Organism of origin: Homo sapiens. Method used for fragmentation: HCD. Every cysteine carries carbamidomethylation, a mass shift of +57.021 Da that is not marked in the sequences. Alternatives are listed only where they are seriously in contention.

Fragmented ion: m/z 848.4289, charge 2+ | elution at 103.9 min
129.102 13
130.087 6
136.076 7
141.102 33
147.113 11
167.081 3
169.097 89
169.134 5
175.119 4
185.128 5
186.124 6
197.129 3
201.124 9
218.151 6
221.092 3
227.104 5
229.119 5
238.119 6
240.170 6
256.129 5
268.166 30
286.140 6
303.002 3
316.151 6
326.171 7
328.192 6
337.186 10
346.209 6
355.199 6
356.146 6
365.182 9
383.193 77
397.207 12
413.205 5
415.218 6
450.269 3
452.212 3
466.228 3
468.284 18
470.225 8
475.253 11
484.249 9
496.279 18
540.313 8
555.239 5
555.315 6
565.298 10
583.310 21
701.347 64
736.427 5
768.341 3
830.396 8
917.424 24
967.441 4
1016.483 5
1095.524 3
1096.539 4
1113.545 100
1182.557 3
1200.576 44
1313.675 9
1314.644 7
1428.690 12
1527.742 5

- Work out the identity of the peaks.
    147.113 y1
  218.151 y2
  346.209 y3
  475.253 y4
  701.347 y6
  830.396 y7
  917.424 y8
  1016.483 y9
  1113.545 y10
  1200.576 y11
  1428.690 y13
  169.097 b2
  268.166 b3
  383.193 b4
  496.279 b5
  583.310 b6
  129.102 y1-H2O
  130.087 y1-NH3
  201.124 y2-NH3
  1095.524 y10-H2O
  1182.557 y11-H2O
  365.182 b4-H2O
  565.298 b6-H2O
  141.102 a2
  240.170 a3
  355.199 a4
  468.284 a5
  555.315 a6
  169.134 int. PV-CO
  197.129 int. PV
  227.104 int. EP
  229.119 int. DL
  286.140 int. AVD
  316.151 int. DLS
  356.146 int. EPE
  413.205 int. DLSP
  415.218 int. VDLS
  555.239 int. PEEQA

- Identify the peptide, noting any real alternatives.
  PAVDLSPVSEPEEQAK, secure, 99%